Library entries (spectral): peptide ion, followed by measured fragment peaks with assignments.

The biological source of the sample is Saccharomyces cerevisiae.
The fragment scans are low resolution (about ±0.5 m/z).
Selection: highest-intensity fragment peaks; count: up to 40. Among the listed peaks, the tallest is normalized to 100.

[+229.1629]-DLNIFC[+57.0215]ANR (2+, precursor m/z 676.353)
- pico 230.2 intens. 14
- pico 329.2 intens. 34
- pico 345.3 intens. 32 (b1)
- pico 428.4 intens. 37
- pico 458.2 intens. 12 (b2)
- pico 511.3 intens. 15
- pico 572.3 intens. 25 (b3)
- pico 613.6 intens. 8
- pico 625.8 intens. 10
- pico 630.9 intens. 30
- pico 640.5 intens. 10
- pico 645.0 intens. 15
- pico 646.7 intens. 10
- pico 649.8 intens. 18
- pico 653.1 intens. 8
- pico 654.3 intens. 12
- pico 655.9 intens. 11
- pico 657.2 intens. 19
- pico 658.3 intens. 59
- pico 659.2 intens. 30
- pico 659.9 intens. 9
- pico 664.2 intens. 12
- pico 667.5 intens. 100 (precursor-H2O++)
- pico 670.4 intens. 12
- pico 685.3 intens. 24 (b4)
- pico 694.7 intens. 16
- pico 799.7 intens. 11
- pico 832.5 intens. 25 (b5)
- pico 842.9 intens. 10
- pico 849.1 intens. 9
- pico 894.4 intens. 14 (y7)
- pico 992.4 intens. 10 (b6)
- pico 1007.5 intens. 30 (y8)
- pico 1122.4 intens. 14
- pico 1177.5 intens. 10 (b8)
- pico 1193.5 intens. 8
- pico 1194.6 intens. 25
- pico 1195.5 intens. 15
- pico 1196.4 intens. 20
- pico 1197.4 intens. 11
Posterior probability: 0.99

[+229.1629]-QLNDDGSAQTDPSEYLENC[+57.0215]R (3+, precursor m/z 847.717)
- pico 335.2 intens. 14 (y2)
- pico 449.1 intens. 37 (y3)
- pico 471.4 intens. 21
- pico 506.7 intens. 26
- pico 575.4 intens. 19
- pico 578.2 intens. 50 (y4)
- pico 579.5 intens. 21
- pico 584.5 intens. 100 (y9++)
- pico 621.6 intens. 18
- pico 630.3 intens. 57 (b10++)
- pico 641.6 intens. 18 (y10++)
- pico 678.9 intens. 51 (b11-H2O++)
- pico 688.5 intens. 13
- pico 691.2 intens. 44 (y5)
- pico 692.5 intens. 33
- pico 747.5 intens. 14 (y12-H2O++)
- pico 756.3 intens. 16 (y12++)
- pico 757.4 intens. 14
- pico 826.4 intens. 14 (y14-H2O++)
- pico 827.4 intens. 18
- pico 830.1 intens. 25
- pico 835.9 intens. 87
- pico 854.4 intens. 30 (y6)
- pico 916.9 intens. 20 (b15-H2O++)
- pico 925.7 intens. 18 (b15++)
- pico 926.6 intens. 19
- pico 959.5 intens. 29 (b7)
- pico 982.3 intens. 27 (b16++)
- pico 983.2 intens. 16
- pico 1030.5 intens. 34 (b8)
- pico 1047.0 intens. 34 (b17++)
- pico 1158.5 intens. 23 (b9)
- pico 1167.4 intens. 81 (y9)
- pico 1168.4 intens. 22 (y9 M+1)
- pico 1184.0 intens. 15 (b19++)
- pico 1259.4 intens. 17 (b10)
- pico 1282.5 intens. 33 (y10)
- pico 1374.5 intens. 59 (b11)
- pico 1375.7 intens. 23 (b11 M+1)
- pico 1383.5 intens. 15 (y11)
Posterior probability: 0.99

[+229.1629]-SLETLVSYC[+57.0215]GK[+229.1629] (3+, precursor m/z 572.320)
- pico 297.1 intens. 13 (y3++)
- pico 376.2 intens. 12 (y1)
- pico 378.1 intens. 4
- pico 378.8 intens. 21
- pico 387.2 intens. 5 (b5++)
- pico 411.1 intens. 5
- pico 422.3 intens. 31 (y5++)
- pico 433.3 intens. 56 (y2)
- pico 434.3 intens. 11 (y2 M+1)
- pico 436.9 intens. 28 (b6++)
- pico 471.5 intens. 22 (b7-H2O++ or y6++)
- pico 473.2 intens. 3
- pico 480.4 intens. 17 (b7++)
- pico 487.2 intens. 36
- pico 536.2 intens. 6
- pico 552.3 intens. 6
- pico 553.1 intens. 100 (b8-H2O++)
- pico 554.9 intens. 9
- pico 560.6 intens. 4
- pico 562.0 intens. 14 (b8++)
- pico 563.6 intens. 9
- pico 566.2 intens. 6
- pico 590.6 intens. 3
- pico 593.3 intens. 40 (y3)
- pico 594.2 intens. 12 (y3 M+1)
- pico 596.5 intens. 5
- pico 619.4 intens. 3
- pico 633.2 intens. 3
- pico 642.1 intens. 26 (b9++)
- pico 756.4 intens. 7 (y4)
- pico 757.4 intens. 4 (y4 M+1)
- pico 773.4 intens. 7 (b5)
- pico 843.4 intens. 9 (y5)
- pico 844.6 intens. 6
- pico 872.5 intens. 18 (b6)
- pico 873.5 intens. 10 (b6 M+1)
- pico 941.5 intens. 8 (b7-H2O)
- pico 942.4 intens. 5
- pico 959.5 intens. 7 (b7)
- pico 960.5 intens. 5 (b7 M+1)
Posterior probability: 0.99

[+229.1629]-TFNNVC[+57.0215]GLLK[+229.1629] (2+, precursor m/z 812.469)
- pico 331.1 intens. 15 (b1)
- pico 376.3 intens. 39 (y1)
- pico 478.3 intens. 10 (b2)
- pico 489.4 intens. 30 (y2)
- pico 592.3 intens. 16 (b3)
- pico 659.4 intens. 28 (y4)
- pico 678.4 intens. 8 (a4)
- pico 706.4 intens. 36 (b4)
- pico 728.7 intens. 16
- pico 729.6 intens. 27
- pico 767.0 intens. 13
- pico 777.5 intens. 24 (a5)
- pico 787.7 intens. 9
- pico 790.8 intens. 40
- pico 794.8 intens. 20
- pico 796.8 intens. 20
- pico 803.8 intens. 100 (precursor-H2O++)
- pico 805.5 intens. 21 (b5)
- pico 819.6 intens. 36 (y5)
- pico 880.0 intens. 8
- pico 918.6 intens. 23 (y6)
- pico 965.5 intens. 18 (b6)
- pico 977.4 intens. 8
- pico 978.6 intens. 11
- pico 1022.2 intens. 21
- pico 1032.7 intens. 19 (y7)
- pico 1103.5 intens. 8
- pico 1135.6 intens. 34 (b8)
- pico 1138.7 intens. 21
- pico 1139.7 intens. 22
- pico 1140.4 intens. 12
- pico 1146.7 intens. 22 (y8)
- pico 1248.7 intens. 40 (b9)
- pico 1293.6 intens. 20 (y9)
- pico 1394.7 intens. 15
- pico 1465.8 intens. 8
- pico 1466.7 intens. 34
- pico 1467.7 intens. 13
- pico 1468.7 intens. 25
- pico 1469.7 intens. 40
Posterior probability: 0.99

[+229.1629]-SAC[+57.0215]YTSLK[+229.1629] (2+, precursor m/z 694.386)
- pico 230.2 intens. 28
- pico 289.2 intens. 8 (a1)
- pico 317.2 intens. 26 (b1)
- pico 360.2 intens. 12 (a2)
- pico 376.2 intens. 56 (y1)
- pico 388.1 intens. 20 (b2)
- pico 489.3 intens. 19 (y2)
- pico 520.2 intens. 10 (a3)
- pico 548.3 intens. 35 (b3)
- pico 576.3 intens. 39 (y3)
- pico 579.6 intens. 5
- pico 615.9 intens. 7
- pico 648.9 intens. 19
- pico 662.4 intens. 8
- pico 672.3 intens. 28
- pico 676.5 intens. 28
- pico 677.5 intens. 47 (y4)
- pico 679.4 intens. 16
- pico 683.4 intens. 13
- pico 685.6 intens. 86 (precursor-H2O++)
- pico 711.3 intens. 17 (b4)
- pico 712.5 intens. 6
- pico 784.2 intens. 6 (a5)
- pico 812.5 intens. 25
- pico 840.5 intens. 35 (y5)
- pico 881.4 intens. 8 (b6-H2O)
- pico 899.4 intens. 27 (b6)
- pico 904.9 intens. 6
- pico 984.8 intens. 8
- pico 994.4 intens. 17 (b7-H2O)
- pico 1000.6 intens. 42 (y6)
- pico 1012.4 intens. 26 (b7)
- pico 1030.4 intens. 10
- pico 1071.7 intens. 38 (y7)
- pico 1158.8 intens. 40
- pico 1229.5 intens. 44
- pico 1230.6 intens. 100
- pico 1231.7 intens. 28
- pico 1232.6 intens. 35
- pico 1233.6 intens. 36
Posterior probability: 0.99